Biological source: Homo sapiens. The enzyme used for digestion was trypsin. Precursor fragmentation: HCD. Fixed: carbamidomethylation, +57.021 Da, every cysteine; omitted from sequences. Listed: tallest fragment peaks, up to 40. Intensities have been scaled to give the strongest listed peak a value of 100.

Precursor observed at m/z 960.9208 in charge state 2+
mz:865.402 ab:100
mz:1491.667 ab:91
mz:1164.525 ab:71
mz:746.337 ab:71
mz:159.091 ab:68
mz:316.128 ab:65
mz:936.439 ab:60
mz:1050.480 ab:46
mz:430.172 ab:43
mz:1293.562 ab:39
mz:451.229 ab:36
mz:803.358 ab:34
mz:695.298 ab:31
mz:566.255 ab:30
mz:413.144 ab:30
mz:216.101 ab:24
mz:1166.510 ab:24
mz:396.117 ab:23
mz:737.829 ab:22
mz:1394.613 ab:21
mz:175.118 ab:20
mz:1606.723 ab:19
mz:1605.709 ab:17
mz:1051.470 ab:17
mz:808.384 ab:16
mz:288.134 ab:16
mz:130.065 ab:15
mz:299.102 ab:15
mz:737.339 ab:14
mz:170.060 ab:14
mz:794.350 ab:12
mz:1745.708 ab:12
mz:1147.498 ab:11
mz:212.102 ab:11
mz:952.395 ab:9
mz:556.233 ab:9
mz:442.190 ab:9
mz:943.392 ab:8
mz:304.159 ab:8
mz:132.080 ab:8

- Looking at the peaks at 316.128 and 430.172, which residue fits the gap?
  Gap of 114.044 observed, consistent with residue mass 114.043 for asparagine (N).

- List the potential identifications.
  WENPTQ[Deamidated]NNAGLEDFER (99%)

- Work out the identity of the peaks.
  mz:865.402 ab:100 y7
mz:1491.667 ab:91 y13
mz:1164.525 ab:71 y10
mz:746.337 ab:71 y13++
mz:159.091 ab:68 imm W
mz:316.128 ab:65 b2
mz:936.439 ab:60 y8
mz:1050.480 ab:46 y9
mz:430.172 ab:43 b3
mz:1293.562 ab:39 y11
mz:451.229 ab:36 y3
mz:803.358 ab:34 y14++
mz:695.298 ab:31 y5
mz:566.255 ab:30 y4
mz:413.144 ab:30 b3-NH3
mz:216.101 ab:24 ?
mz:1166.510 ab:24 ?
mz:396.117 ab:23 ?
mz:737.829 ab:22 y13-NH3++
mz:1394.613 ab:21 y12
mz:175.118 ab:20 y1
mz:1606.723 ab:19 y14 M+1
mz:1605.709 ab:17 y14
mz:1051.470 ab:17 ?
mz:808.384 ab:16 y6
mz:288.134 ab:16 a2
mz:130.065 ab:15 ?
mz:299.102 ab:15 ?
mz:737.339 ab:14 ?
mz:170.060 ab:14 ?
mz:794.350 ab:12 y14-H2O++
mz:1745.708 ab:12 ?
mz:1147.498 ab:11 y10-NH3
mz:212.102 ab:11 internal NP
mz:952.395 ab:9 ?
mz:556.233 ab:9 internal PTQ[Deamidated]NN
mz:442.190 ab:9 internal ENPT
mz:943.392 ab:8 ?
mz:304.159 ab:8 y2
mz:132.080 ab:8 ?

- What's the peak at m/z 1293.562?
  m/z 1293.562 is due to y11, that is, the last 11 residues (QNNAGLEDFER), charge 1+.